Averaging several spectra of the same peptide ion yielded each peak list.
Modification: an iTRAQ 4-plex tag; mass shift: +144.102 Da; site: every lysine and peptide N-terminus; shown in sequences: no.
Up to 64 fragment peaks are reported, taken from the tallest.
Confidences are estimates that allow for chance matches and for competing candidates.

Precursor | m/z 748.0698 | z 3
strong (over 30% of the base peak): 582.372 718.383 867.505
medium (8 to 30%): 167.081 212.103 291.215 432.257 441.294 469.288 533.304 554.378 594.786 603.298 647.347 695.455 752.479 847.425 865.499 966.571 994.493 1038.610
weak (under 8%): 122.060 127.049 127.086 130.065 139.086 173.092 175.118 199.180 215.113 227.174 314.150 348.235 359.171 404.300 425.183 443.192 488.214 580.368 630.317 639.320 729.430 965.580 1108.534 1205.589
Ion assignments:
175.12 y_1
199.18 internal LL-CO
212.10 internal PN
215.11 y_2-NH3
227.17 internal LL
359.17 internal PNF
432.26 y_4
441.29 a_4
469.29 b_4
488.21 internal PNFE
533.30 y_5
554.38 a_5
582.37 b_5
594.79 y_11-NH3 2+
603.30 y_11 2+
630.32 y_6-NH3
647.35 y_6
695.46 b_6
718.38 y_7
752.48 b_7
847.43 y_8
867.51 b_8
966.57 b_9
994.49 y_9
1108.53 y_10
1205.59 y_11
Interpretation: PGGLLLGDVAPNFEANTTVGR
Match confidence: firm, 99%
Mods: only the fixed ones; Share of listed intensity explained: 83%; Residues the ladder does not order: P1-L4, T18-G20

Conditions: Taxon: Plasmodium falciparum. Fragmentation type: HCD.